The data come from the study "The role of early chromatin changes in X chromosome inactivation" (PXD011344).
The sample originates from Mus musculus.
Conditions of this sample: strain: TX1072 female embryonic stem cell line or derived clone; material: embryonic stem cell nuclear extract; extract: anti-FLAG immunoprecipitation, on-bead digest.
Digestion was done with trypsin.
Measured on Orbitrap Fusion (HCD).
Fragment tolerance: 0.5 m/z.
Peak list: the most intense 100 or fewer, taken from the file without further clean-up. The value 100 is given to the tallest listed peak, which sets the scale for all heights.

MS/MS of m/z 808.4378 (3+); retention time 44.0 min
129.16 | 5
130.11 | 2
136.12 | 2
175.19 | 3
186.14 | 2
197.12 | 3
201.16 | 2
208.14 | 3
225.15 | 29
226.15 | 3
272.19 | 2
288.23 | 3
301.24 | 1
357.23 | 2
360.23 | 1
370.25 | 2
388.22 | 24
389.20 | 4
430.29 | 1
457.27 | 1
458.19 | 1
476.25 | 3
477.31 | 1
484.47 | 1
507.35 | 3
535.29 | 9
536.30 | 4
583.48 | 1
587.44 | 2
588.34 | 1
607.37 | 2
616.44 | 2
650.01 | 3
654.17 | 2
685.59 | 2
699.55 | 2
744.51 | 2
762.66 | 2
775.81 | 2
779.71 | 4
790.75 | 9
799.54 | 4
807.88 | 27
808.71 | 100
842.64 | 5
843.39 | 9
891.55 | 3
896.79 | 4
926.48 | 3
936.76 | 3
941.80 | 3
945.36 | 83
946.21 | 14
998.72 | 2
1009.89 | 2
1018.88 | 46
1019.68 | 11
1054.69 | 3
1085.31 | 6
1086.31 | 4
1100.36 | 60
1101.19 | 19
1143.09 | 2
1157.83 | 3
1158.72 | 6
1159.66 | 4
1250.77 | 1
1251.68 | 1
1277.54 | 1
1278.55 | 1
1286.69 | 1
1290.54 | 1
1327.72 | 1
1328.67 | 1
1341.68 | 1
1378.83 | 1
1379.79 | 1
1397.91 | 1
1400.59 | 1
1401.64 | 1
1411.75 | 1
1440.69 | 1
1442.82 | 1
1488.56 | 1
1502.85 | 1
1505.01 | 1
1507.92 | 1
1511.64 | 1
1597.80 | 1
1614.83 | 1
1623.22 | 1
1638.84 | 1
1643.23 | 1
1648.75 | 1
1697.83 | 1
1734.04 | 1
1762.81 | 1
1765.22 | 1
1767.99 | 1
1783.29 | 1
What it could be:
#1 SHYFPGSLRQPVQGSAQVVIPR: very high
Modifications: none | Precursor mass error: +1.9 ppm | Cleavages seen: 9 of 21 | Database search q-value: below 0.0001 | Protein's organism: Mus musculus | Measured neutral mass: 2422.292 Da | Residues whose order the peaks leave open: G6-V12, G14-I20
Peak identities:
ion	m/z
y1	175.19
y2	272.19
y9	926.48
y10	1054.69
y17(2+)	896.79
y18(2+)	945.36
y19(2+)	1018.88
y20(2+)	1100.36
y21(3+)	779.71
b2	225.15
b3	388.22
b4	535.29
b12(2+)	685.59
b3-H2O	370.25
a2	197.12
imm Y	136.12
b3 iso1	389.20
b4 iso1	536.30